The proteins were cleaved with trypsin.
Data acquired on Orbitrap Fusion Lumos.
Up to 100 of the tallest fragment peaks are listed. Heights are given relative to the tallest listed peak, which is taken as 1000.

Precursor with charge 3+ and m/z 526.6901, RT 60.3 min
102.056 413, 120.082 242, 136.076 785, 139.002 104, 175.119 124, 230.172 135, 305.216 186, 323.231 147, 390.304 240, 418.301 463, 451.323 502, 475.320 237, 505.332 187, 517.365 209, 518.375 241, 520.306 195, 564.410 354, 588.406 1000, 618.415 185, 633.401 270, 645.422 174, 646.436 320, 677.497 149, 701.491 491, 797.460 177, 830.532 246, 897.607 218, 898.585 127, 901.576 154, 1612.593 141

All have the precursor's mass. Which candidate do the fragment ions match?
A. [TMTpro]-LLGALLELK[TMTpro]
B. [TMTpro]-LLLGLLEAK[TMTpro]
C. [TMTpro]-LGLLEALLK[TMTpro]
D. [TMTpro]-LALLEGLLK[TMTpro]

Option C: [TMTpro]-LGLLEALLK[TMTpro]. Tally of matched b and y ions: 4 for A, 3 for B, 9 for C and 5 for D.

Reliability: 0.99
Fragment annotation:
- 451.323: y1
- 564.410: y2
- 677.497: y3
- 418.301: b1
- 475.320: b2
- 588.406: b3
- 701.491: b4
- 830.532: b5
- 901.576: b6
- 390.304: a1
- 102.056: E immonium
- 305.216: cleaved tag